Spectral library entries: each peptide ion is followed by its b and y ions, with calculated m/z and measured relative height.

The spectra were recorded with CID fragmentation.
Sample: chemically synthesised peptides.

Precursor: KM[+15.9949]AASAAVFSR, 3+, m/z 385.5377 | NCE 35
174.091: 1 b3++
175.119: 6 y1
205.113: 8 y3++
253.126: 1 b5++
254.648: 32 y4++
262.151: 12 y2
276.138: 1 b2
288.644: 6 b6++
290.166: 11 y5++
324.163: 42 b7++
325.685: 5 y6++
347.175: 3 b3
369.201: 6 y7++
373.697: 100 b8++
409.219: 92 y3
418.212: 2 b4
440.238: 3 y9++
447.231: 20 b9++
490.747: 6 b10++
505.244: 4 b5
508.288: 34 y4
513.755: 5 y10++
576.281: 13 b6
579.325: 5 y5
647.318: 37 b7
650.362: 1 y6
737.394: 1 y7
746.387: 6 b8

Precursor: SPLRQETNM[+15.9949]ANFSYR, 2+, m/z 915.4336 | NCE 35
298.176: 6 b3
338.182: 7 y2
425.214: 40 y3
454.277: 36 b4
463.738: 7 b8++
537.256: 14 b9++
560.248: 16 y9++
572.283: 30 y4
582.336: 18 b5
624.769: 7 y10++
686.326: 57 y5
703.330: 27 b12++
711.378: 100 b6
757.363: 37 y6
766.849: 13 y12++
812.426: 26 b7
823.391: 33 y13++
828.378: 43 b14++
904.398: 12 y7
926.469: 21 b8
1018.441: 9 y8
1073.504: 13 b9
1119.489: 92 y9
1144.542: 16 b10
1248.531: 20 y10
1258.584: 16 b11
1376.590: 34 y11
1405.653: 19 b12
1492.685: 10 b13
1532.691: 4 y12
1655.748: 27 b14

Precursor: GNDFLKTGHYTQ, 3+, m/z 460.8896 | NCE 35
147.076: 100 y1
172.072: 8 b2
248.124: 1 y2
287.099: 3 b3
338.177: 3 b6++
353.661: 1 y6++
388.701: 1 b7++
411.187: 5 y3
417.211: 6 b8++
417.709: 10 y7++
434.167: 5 b4
474.251: 11 y8++
485.741: 1 b9++
547.251: 2 b5
547.785: 14 y9++
548.246: 14 y4
567.272: 2 b10++
605.268: 52 y5
605.299: 52 y10++
617.796: 23 b11++
662.320: 1 y11++
675.346: 32 b6
706.315: 4 y6
776.394: 1 b7
833.415: 1 b8
834.410: 1 y7
947.495: 1 y8
970.474: 1 b9
1094.563: 1 y9
1133.537: 1 b10
1234.585: 1 b11

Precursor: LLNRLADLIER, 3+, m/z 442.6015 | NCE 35
152.584: 1 y2++
175.119: 1 y1
209.126: 1 y3++
227.175: 8 b2
249.163: 1 b4++
265.668: 3 y4++
304.162: 10 y2
305.705: 1 b5++
323.182: 2 y5++
341.218: 6 b3
341.224: 6 b6++
358.701: 1 y6++
398.737: 10 b7++
415.243: 1 y7++
417.246: 19 y3
455.279: 9 b8++
493.293: 2 y8++
497.319: 3 b4
511.821: 3 b9++
530.330: 6 y4
550.315: 100 y9++
576.343: 1 b10++
606.857: 17 y10++
610.404: 2 b5
645.357: 15 y5
681.441: 3 b6
716.394: 3 y6
796.468: 5 b7
829.478: 1 y7
909.552: 3 b8
985.579: 1 y8
1022.636: 1 b9

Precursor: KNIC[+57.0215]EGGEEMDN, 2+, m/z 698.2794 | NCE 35
243.145: 3 b2
248.088: 16 y2
356.229: 15 b3
379.128: 12 y3
380.176: 2 b7++
508.171: 12 y4
509.219: 9 b9++
516.260: 20 b4
574.739: 13 b10++
632.253: 100 b11++
637.213: 6 y5
645.302: 48 b5
694.235: 1 y6
702.324: 1 b6
751.256: 30 y7
759.345: 10 b7
880.299: 19 y8
888.388: 40 b8
1017.431: 47 b9
1040.330: 26 y9
1148.471: 56 b10
1153.414: 9 y10
1263.498: 28 b11
1267.457: 3 y11